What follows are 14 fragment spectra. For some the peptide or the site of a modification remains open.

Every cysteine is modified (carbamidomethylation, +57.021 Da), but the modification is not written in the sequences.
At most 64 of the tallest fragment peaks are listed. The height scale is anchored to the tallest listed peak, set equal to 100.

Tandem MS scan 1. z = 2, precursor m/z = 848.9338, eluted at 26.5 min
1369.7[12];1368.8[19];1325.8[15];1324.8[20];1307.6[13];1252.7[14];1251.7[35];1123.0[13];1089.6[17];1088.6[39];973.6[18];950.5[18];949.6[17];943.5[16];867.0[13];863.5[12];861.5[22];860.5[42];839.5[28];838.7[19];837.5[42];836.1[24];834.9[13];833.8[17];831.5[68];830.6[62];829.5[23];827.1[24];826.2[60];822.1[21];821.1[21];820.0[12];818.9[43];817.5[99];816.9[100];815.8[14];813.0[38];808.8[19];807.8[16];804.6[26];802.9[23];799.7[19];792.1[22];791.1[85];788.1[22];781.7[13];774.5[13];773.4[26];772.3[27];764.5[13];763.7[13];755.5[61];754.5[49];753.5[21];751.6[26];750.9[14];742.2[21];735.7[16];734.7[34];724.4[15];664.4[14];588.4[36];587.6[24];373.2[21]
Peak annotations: 373.2 [y3]; 664.4 [y5]; 724.4 [b6]; 799.7 [y13 2+]; 837.5 [b7]; 860.5 [y7]; 861.5 [y7 isotope]; 973.6 [y8]; 1088.6 [y9]; 1089.6 [y9 isotope]; 1251.7 [y10]; 1252.7 [y10 isotope]; 1307.6 [b11-NH3]; 1324.8 [b11]; 1325.8 [b11 isotope]
Peptide call: VAM(+15.99)KYDLPVYQPEK
Estimated probability: 99%
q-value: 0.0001

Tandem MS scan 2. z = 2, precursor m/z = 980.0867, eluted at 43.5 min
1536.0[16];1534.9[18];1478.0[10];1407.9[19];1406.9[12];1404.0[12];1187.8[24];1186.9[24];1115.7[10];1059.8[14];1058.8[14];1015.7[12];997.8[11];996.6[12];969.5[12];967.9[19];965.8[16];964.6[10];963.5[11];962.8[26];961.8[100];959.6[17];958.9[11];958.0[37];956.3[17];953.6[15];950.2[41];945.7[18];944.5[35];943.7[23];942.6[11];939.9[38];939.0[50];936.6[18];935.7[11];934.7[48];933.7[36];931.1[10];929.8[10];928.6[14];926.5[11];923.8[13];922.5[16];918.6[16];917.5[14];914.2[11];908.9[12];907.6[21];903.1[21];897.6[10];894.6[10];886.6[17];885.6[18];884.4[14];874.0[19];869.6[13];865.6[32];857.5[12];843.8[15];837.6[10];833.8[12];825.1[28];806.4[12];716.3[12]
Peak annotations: 996.6 [b11-H2O]; 1058.8 [y9]; 1115.7 [y10]; 1186.9 [y11]; 1406.9 [y13]; 1478.0 [y14]; 1534.9 [y15]; 1536.0 [y15 isotope]
Peptide call: VLVLGAGYAGLQTVTKLQK
Estimated probability: 90%
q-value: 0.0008

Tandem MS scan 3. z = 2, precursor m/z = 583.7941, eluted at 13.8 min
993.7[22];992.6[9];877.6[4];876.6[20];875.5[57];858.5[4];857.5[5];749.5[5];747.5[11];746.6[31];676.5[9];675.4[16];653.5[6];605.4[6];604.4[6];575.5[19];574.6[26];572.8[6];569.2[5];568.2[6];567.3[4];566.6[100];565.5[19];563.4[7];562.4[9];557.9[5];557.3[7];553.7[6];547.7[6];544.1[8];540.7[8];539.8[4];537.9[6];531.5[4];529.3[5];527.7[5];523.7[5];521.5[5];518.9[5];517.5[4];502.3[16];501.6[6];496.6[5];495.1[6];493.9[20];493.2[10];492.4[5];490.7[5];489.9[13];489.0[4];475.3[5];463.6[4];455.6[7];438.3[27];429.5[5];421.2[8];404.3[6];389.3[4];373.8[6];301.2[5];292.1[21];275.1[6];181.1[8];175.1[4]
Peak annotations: 275.1 [b2-NH3]; 292.1 [b2]; 373.8 [y7 2+]; 389.3 [y3]; 404.3 [b3-NH3]; 421.2 [b3]; 438.3 [y8 2+]; 475.3 [b4-NH3]; 492.4 [b4]; 502.3 [y9 2+]; 517.5 [y4]; 574.6 [precursor-H2O 2+]; 604.4 [y5]; 675.4 [y6]; 746.6 [y7]; 747.5 [y7 isotope]; 857.5 [y8-H2O]; 875.5 [y8]; 876.6 [y8 isotope]; 992.6 [b9]
Peptide call: YQEAASKVDR
Estimated probability: 99%
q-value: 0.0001

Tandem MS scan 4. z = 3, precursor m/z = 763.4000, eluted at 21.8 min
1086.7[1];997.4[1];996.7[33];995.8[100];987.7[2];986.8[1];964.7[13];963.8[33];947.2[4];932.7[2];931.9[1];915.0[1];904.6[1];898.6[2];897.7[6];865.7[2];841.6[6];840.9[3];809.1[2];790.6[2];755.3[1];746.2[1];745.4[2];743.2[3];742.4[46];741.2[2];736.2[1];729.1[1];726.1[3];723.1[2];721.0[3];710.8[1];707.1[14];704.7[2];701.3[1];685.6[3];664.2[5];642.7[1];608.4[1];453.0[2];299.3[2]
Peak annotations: 664.2 [y17 3+]; 707.1 [y18 3+]; 790.6 [y13 2+]; 840.9 [y14 2+]; 897.7 [y15 2+]; 947.2 [y16 2+]; 995.8 [y17 2+]
Peptide call: LGKPVITATQM(+15.99)LDSM(+15.99)QRNPR
Estimated probability: 90%
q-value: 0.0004

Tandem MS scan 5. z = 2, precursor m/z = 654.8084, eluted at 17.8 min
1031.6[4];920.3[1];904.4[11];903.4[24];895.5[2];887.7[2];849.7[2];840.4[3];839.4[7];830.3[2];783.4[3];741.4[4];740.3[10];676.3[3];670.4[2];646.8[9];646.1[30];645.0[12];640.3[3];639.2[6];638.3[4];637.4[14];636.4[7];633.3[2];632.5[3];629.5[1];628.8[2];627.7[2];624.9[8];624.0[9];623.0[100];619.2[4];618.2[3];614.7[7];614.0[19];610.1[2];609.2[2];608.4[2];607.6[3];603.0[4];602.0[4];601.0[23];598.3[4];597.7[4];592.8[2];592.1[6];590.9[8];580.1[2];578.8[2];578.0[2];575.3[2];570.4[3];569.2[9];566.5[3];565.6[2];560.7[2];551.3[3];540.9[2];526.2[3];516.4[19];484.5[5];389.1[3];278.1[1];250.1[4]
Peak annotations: 250.1 [a2]; 278.1 [b2]; 389.1 [b3-NH3]; 516.4 [y8 2+]; 526.2 [y4]; 551.3 [b4-H2O]; 569.2 [b4]; 639.2 [y5]; 640.3 [y5 isotope]; 646.1 [precursor-H2O 2+]; 646.8 [precursor-NH3 2+]; 740.3 [y6]; 741.4 [y6 isotope]; 783.4 [b6]; 903.4 [y7]; 904.4 [y7 isotope]; 1031.6 [y8]
Peptide call: NYKYTLM(+15.99)M(+15.99)GR
Estimated probability: 99%
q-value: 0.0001

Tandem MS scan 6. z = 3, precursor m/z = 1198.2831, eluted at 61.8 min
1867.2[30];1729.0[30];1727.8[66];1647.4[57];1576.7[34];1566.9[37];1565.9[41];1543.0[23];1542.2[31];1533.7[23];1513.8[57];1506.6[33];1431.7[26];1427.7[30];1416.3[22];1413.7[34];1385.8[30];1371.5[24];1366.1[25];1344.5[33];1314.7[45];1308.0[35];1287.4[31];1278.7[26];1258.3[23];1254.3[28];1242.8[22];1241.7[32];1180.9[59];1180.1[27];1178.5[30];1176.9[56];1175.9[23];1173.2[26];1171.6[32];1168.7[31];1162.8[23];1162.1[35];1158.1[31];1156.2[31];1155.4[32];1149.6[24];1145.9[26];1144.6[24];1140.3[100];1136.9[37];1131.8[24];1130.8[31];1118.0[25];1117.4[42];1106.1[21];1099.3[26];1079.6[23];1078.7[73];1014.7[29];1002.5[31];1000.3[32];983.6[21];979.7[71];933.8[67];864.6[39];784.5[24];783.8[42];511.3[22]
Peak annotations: 511.3 [y5]; 864.6 [y9]; 933.8 [y18 2+]; 979.7 [y10]; 1078.7 [y11]; 1079.6 [y11 isotope]; 1130.8 [b11]; 1131.8 [b11 isotope]; 1140.3 [y22 2+]; 1176.9 [b23 2+]; 1241.7 [y12]; 1242.8 [y12 isotope]; 1258.3 [b24 2+]; 1308.0 [b25 2+]; 1314.7 [b13]; 1385.8 [b14]; 1413.7 [b27 2+]; 1506.6 [b29 2+]; 1513.8 [b15]; 1542.2 [b30 2+]; 1727.8 [b17]; 1729.0 [b17 isotope]
Peptide call: SASEVDAIVEEALAQDVPTIVDVYVDPNAAPLPGK
Estimated probability: 90%
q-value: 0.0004

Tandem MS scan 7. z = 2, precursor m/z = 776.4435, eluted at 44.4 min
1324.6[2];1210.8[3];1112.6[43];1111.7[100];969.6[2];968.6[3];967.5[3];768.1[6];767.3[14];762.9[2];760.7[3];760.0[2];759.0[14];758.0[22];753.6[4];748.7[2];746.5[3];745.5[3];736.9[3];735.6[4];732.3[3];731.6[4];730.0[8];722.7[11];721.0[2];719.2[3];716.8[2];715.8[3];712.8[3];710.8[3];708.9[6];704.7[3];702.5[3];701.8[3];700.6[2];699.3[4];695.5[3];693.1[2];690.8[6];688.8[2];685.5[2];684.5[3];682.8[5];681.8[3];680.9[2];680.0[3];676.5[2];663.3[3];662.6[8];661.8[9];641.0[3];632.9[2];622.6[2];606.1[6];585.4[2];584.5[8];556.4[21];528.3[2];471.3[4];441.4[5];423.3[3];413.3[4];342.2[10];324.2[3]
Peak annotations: 324.2 [b3-H2O]; 342.2 [b3]; 413.3 [a4]; 423.3 [b4-H2O]; 441.4 [b4]; 471.3 [y4]; 556.4 [y9 2+]; 584.5 [y5]; 585.4 [y5 isotope]; 767.3 [precursor-H2O 2+]; 1111.7 [y9]; 1112.6 [y9 isotope]; 1210.8 [y10]
Peptide call: EVLVPWEDLPKVK
Estimated probability: 99%
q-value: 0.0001

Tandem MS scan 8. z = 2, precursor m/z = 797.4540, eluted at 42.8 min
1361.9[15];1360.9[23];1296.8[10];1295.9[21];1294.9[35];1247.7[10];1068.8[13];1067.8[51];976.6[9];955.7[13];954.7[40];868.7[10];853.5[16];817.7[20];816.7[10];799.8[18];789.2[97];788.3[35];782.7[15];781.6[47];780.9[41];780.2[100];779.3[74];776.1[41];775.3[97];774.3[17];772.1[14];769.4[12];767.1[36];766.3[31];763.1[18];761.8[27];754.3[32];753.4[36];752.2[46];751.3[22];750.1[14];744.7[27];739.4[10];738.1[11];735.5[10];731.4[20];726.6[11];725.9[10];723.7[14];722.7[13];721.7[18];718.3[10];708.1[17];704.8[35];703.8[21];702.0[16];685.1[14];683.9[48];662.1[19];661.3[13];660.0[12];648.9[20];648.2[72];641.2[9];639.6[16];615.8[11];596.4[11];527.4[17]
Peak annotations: 527.4 [b5]; 648.2 [y12 2+]; 704.8 [y13 2+]; 723.7 [b7-H2O]; 739.4 [y6]; 788.3 [precursor-H2O 2+]; 853.5 [y7]; 954.7 [y8]; 955.7 [y8 isotope]; 1067.8 [y9]; 1068.8 [y9 isotope]; 1247.7 [b11]; 1294.9 [y12]; 1295.9 [y12 isotope]; 1360.9 [b12]; 1361.9 [b12 isotope]
Peptide call: WLGGLLTNYKTISK
Estimated probability: 50%
Lower-ranked matches: WLGGILTNYKTISK - 50%

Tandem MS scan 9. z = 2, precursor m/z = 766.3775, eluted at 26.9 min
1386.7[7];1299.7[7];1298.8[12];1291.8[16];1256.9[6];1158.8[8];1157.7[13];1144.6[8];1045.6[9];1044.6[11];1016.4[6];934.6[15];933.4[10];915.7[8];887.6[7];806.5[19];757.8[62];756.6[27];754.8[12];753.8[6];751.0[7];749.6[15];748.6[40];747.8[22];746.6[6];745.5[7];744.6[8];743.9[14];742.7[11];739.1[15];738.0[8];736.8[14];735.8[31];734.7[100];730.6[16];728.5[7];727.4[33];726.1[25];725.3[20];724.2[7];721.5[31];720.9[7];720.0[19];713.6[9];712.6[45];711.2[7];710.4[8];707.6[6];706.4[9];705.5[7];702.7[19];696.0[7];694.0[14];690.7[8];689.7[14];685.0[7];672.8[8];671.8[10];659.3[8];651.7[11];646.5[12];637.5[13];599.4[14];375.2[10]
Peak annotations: 375.2 [b3]; 599.4 [b5-H2O]; 659.3 [y5]; 727.4 [b6-H2O]; 728.5 [b6-H2O isotope]; 757.8 [precursor-H2O 2+]; 915.7 [y7]; 1044.6 [y8]; 1045.6 [y8 isotope]; 1157.7 [y9]; 1158.8 [y9 isotope]; 1298.8 [b10]; 1299.7 [b10 isotope]
Peptide call: M(+15.99)NIIEQKFYDSK
Estimated probability: 90%
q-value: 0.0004

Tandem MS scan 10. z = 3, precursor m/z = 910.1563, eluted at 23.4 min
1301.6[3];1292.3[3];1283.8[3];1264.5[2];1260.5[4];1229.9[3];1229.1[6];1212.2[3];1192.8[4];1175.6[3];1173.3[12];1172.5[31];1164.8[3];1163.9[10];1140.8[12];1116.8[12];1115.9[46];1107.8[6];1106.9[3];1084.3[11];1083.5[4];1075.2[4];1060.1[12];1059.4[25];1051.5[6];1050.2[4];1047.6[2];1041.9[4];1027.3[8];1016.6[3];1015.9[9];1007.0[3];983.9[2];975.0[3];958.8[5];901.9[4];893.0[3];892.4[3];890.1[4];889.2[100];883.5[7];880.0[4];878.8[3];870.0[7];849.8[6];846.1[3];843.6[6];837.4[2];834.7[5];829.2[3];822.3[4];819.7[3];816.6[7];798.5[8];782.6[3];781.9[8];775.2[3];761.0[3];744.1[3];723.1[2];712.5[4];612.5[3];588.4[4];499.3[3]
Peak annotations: 499.3 [b5]; 612.5 [b6]; 781.9 [y23 3+]; 870.0 [b18 2+]; 1015.9 [y20 2+]; 1047.6 [y10]; 1059.4 [y21 2+]; 1115.9 [y22 2+]; 1172.5 [y23 2+]; 1175.6 [y12]
Peptide call: SNAIILSNNKQTVGIGAGQM(+15.99)NRVGAAK
Estimated probability: 99%
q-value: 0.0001

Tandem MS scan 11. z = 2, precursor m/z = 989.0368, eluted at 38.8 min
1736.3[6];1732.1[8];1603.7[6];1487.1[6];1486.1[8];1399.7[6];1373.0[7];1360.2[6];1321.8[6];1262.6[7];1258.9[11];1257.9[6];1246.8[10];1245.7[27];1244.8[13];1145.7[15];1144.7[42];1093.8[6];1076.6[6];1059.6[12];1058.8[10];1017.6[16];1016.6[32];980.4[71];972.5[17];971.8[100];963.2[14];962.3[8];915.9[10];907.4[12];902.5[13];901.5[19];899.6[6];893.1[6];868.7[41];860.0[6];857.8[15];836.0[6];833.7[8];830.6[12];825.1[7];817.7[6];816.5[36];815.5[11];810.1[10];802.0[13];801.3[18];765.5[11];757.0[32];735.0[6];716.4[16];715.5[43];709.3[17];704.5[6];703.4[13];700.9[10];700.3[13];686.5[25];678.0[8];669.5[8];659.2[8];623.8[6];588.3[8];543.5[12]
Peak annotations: 543.5 [y5]; 588.3 [b5-H2O]; 686.5 [y13 2+]; 703.4 [b6-NH3]; 704.5 [b6-NH3 isotope]; 715.5 [y7]; 716.4 [y7 isotope]; 810.1 [b15 2+]; 815.5 [b7-H2O]; 825.1 [y15 2+]; 830.6 [y8]; 868.7 [y16 2+]; 901.5 [y9]; 902.5 [y9 isotope]; 915.9 [b17 2+ or y17-H2O 2+]; 980.4 [precursor-H2O 2+]; 1016.6 [y10]; 1017.6 [y10 isotope]; 1059.6 [b9-NH3]; 1076.6 [b9]; 1144.7 [y11]; 1145.7 [y11 isotope]; 1257.9 [y12]; 1262.6 [b11]
Peptide call: QLSYNNIKDADATLALVK
Estimated probability: 99%
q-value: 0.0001

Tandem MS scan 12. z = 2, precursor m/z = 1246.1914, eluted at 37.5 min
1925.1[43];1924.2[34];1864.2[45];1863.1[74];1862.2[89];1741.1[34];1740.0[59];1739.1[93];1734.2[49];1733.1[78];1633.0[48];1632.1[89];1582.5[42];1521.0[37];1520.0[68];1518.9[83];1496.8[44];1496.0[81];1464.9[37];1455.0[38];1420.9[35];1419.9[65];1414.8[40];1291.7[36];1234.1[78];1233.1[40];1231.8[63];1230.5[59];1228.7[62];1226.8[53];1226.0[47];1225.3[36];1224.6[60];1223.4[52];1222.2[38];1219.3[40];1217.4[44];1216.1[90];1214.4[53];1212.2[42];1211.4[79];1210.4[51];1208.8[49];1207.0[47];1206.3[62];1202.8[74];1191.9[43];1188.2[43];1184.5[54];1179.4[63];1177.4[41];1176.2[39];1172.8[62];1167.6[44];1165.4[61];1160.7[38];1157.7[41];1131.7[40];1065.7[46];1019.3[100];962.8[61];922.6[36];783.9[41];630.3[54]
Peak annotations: 962.8 [y18 2+]; 1019.3 [y19 2+]; 1414.8 [y13]; 1419.9 [b13]; 1420.9 [b13 isotope]; 1518.9 [b14]; 1520.0 [b14 isotope]; 1632.1 [b15]; 1633.0 [b15 isotope]; 1733.1 [b16]; 1734.2 [b16 isotope]; 1739.1 [y16]; 1740.0 [y16 isotope]; 1862.2 [b17]; 1863.1 [b17 isotope]; 1924.2 [y18]; 1925.1 [y18 isotope]
Peptide call: IIVEIGQPVQRGEVLTEGSIEPK
Estimated probability: 99%
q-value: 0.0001

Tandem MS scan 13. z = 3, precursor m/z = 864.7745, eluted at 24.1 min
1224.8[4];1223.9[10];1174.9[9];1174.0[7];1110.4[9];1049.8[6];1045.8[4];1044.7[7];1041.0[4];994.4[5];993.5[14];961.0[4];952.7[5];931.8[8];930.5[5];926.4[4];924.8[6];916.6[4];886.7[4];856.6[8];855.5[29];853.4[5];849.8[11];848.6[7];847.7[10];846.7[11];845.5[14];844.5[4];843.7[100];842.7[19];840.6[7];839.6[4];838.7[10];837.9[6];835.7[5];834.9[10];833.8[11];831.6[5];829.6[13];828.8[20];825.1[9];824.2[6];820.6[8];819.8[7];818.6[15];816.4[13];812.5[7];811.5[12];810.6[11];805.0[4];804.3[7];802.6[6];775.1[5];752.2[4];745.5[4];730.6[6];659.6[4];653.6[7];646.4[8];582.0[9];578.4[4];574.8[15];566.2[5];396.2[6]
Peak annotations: 396.2 [b5]; 745.5 [b8]; 816.4 [b23 3+]; 838.7 [b16 2+]; 845.5 [y7]; 855.5 [b9-H2O]; 856.6 [b9-H2O isotope]; 916.6 [y8]; 993.5 [y17 2+]; 1044.7 [y9]; 1045.8 [y9 isotope]; 1049.8 [y18 2+]; 1110.4 [b21 2+]; 1223.9 [b23 2+]
Peptide call: (-17.03)-QGGLGVIHKNM(+15.99)GVEEQADEVQKVK
Estimated probability: 99%
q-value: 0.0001

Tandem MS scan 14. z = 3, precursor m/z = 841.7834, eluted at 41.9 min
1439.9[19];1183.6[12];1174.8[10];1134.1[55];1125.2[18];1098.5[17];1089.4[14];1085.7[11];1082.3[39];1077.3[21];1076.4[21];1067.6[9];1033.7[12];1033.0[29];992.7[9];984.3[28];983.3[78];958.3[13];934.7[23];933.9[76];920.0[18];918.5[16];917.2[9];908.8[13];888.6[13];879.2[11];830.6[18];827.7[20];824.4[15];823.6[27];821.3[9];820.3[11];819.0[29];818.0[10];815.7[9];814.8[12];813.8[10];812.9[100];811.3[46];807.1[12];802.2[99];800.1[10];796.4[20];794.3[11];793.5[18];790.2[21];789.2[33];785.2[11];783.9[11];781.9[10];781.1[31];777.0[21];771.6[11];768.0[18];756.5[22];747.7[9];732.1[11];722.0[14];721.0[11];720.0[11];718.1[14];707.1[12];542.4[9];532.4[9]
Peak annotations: 532.4 [y5]; 720.0 [y12 2+]; 789.2 [y7 or y21 3+]; 812.9 [y22 3+]; 918.5 [y8]; 933.9 [y16 2+]; 983.3 [y17 2+]; 1076.4 [y19 2+]; 1085.7 [b11]; 1089.4 [b20 2+]
Peptide call: SAVDSVVADKLPFYLEEKGQLSK
Estimated probability: 90%
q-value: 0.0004

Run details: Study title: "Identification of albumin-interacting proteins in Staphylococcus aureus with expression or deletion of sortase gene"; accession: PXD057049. The material is from Staphylococcus aureus. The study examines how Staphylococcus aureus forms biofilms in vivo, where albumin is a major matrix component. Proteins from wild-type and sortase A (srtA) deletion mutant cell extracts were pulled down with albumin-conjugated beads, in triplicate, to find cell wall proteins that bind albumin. Protease: trypsin. How were the spectra acquired? On LTQ Orbitrap Elite, using CID. Fragments were measured at unit resolution, so match them within 0.5 m/z.